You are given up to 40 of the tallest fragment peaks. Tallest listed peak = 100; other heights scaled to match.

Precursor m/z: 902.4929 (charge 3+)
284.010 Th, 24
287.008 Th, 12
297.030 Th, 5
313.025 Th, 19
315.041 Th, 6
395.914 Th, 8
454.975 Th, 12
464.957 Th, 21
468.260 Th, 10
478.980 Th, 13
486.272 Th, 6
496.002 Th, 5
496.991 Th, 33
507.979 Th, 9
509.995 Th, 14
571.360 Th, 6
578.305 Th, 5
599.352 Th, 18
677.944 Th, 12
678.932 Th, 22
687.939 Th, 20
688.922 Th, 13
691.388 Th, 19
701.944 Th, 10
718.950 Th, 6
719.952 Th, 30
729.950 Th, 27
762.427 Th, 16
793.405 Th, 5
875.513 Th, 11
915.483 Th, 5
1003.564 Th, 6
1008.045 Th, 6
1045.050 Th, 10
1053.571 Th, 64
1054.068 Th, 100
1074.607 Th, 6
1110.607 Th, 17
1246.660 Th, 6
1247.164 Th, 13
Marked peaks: 1054.068 (y20(2+)) | 691.388 (y6) | 599.352 (b5) | 1110.607 (y21(2+)) | 762.427 (y7) | 1247.164 (y23(2+)) | 875.513 (y8) | 468.260 (b4-H2O) | 1045.050 (y20-H2O(2+)) | 486.272 (b4) | 1003.564 (y10) | 571.360 (a5) | 1074.607 (y11) | 1008.045 (b19(2+)) | 578.305 (y5)
Interpretation: VLSWIPSNN[Deamidated]HQLQLAGALAIANFAR (less likely) / VLSWIPSN[Deamidated]NHQLQLAGALAIANFAR (less likely) / VLSWIPSNNHQLQ[Deamidated]LAGALAIANFAR (less likely) / VLSWIPSNNHQ[Deamidated]LQLAGALAIANFAR (less likely)
The fragments leave the site open.
Protein: Rap1 GTPase-GDP dissociation stimulator 1 (RAP1GDS1, P52306)

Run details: The sample originates from Homo sapiens. The sample was digested using trypsin. The data were collected using HCD fragmentation.